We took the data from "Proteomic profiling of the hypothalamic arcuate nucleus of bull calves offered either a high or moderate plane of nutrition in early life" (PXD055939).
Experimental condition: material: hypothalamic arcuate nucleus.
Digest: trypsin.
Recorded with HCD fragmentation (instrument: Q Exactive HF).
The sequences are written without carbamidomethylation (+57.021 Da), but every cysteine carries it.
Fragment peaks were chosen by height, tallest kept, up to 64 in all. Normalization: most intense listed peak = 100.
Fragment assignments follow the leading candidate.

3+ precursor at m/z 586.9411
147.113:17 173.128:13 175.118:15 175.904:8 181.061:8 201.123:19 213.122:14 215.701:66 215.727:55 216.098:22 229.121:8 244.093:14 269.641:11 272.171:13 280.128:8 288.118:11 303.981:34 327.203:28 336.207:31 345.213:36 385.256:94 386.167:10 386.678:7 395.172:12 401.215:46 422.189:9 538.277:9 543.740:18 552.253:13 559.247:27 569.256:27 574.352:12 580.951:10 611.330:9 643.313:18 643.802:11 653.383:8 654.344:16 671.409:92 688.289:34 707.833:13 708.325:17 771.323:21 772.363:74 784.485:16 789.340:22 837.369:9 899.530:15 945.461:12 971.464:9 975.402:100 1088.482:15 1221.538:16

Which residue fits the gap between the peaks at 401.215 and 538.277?
The spacing of 137.062 matches histidine (H), whose residue mass is 137.059.

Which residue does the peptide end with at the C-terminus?
Arginine, symbol R.

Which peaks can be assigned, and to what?
y1 +R at 175.118, y3 +PE at 401.215, y4 +H at 538.277, y4 2+ at 269.641, y6 +AY at 772.363, y10 2+ at 643.313, y11 2+ +E at 707.833, b2 +SQ at 216.098, b10 at 1221.538, b5-H2O at 569.256

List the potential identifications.
SQEELREDAYHPER (confident, 99%)
Likely co-fragmented peptide: RSAEDETADLPTKPTK, 3+, precursor 586.97. Ions: y1 at 147.113, y3 at 345.213, b5 at 559.247, y5 at 574.352, y6 at 671.409, b6 at 688.289, b7 at 789.340, b9 at 975.402, b10 at 1088.482